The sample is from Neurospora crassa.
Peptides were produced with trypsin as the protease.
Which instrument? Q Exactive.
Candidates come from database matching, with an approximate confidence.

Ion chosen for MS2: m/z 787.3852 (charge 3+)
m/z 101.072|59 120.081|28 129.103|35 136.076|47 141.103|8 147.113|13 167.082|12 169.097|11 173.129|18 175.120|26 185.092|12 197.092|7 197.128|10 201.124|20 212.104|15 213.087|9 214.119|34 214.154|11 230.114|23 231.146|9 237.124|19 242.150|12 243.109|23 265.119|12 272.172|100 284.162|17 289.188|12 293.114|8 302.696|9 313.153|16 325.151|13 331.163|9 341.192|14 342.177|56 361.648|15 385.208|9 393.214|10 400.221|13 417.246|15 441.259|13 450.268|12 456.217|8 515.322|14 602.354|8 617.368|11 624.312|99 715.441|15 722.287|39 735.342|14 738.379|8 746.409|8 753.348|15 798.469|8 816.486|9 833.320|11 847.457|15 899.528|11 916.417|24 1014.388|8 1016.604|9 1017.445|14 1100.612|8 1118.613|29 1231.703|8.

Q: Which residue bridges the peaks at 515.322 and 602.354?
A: The spacing comes out at 87.032. That corresponds to serine (S), residue mass 87.032.

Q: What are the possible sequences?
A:
1. KSSIVSITTVTQTYEPADS[Phospho]PR (almost certain, 99%)

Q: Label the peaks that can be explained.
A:
- 101.07: Imm-Q
- 136.08: Imm-Y
- 141.10: internal PA-CO
- 169.10: internal PA
- 173.13: internal SI-CO
- 175.12: y1
- 201.12: internal SI
- 212.10: internal TQ-H2O
- 230.11: internal TQ
- 237.12: internal TY-CO
- 265.12: internal TY
- 272.17: y2
- 293.11: internal YE
- 313.15: internal TQT-H2O
- 331.16: internal TQT
- 341.19: y3-H3PO4
- 361.65: y6^2+
- 450.27: b9-H2O^2+
- 456.22: y4-H3PO4
- 515.32: b5
- 602.35: b6
- 624.31: y6-H3PO4
- 715.44: b7
- 722.29: y6
- 746.41: b14-H2O^2+
- 753.35: y7-H3PO4
- 798.47: b8-H2O
- 816.49: b8
- 833.32: y7-H2O
- 899.53: b9-H2O
- 916.42: y8-H3PO4
- 1014.39: y8
- 1016.60: b10
- 1100.61: b11-NH3

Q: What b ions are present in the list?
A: b5, b6, b7, b8 and b10.

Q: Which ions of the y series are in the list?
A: y1, y2, y6 and y8.

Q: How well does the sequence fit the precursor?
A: Theoretical m/z 787.3842; mass error +1.2 ppm.